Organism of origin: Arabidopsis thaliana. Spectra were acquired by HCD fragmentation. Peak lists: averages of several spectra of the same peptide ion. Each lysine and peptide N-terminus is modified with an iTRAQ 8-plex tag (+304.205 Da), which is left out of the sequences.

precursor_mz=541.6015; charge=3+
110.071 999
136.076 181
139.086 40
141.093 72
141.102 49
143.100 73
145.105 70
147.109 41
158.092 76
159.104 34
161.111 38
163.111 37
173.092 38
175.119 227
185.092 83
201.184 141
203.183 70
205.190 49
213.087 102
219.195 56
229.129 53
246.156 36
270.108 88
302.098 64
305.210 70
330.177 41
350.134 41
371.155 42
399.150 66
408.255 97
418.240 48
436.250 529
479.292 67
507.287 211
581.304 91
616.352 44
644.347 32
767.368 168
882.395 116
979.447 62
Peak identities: 175.119 = y1 +R, 246.156 = y2 +A, 418.240 = y4 +AT, 581.304 = y5 +Y, 767.368 = y7 +GE, 882.395 = y8 +D, 979.447 = y9 +P, 436.250 = b1 +M, 507.287 = b2 +A, 644.347 = b3 +H, 158.092 = y1-NH3, 229.129 = y2-NH3, 330.177 = y3-NH3, 408.255 = a1, 479.292 = a2, 616.352 = a3, 173.092 = internal-AT, 185.092 = internal-PD-CO, 213.087 = internal-PD, 270.108 = internal-PDG, 302.098 = internal-DGE, 350.134 = internal-GEY, 399.150 = internal-PDGE, 110.071 = imm H, 136.076 = imm Y, 305.210 = tag ion
Match: MAHPDGEYATAR
Reliability: high
Calculated monoisotopic mass: 1621.7825 Da
Explained intensity: 82%
Bond coverage: 9 of 11
Order taken from the database: G6-E7, A9-T10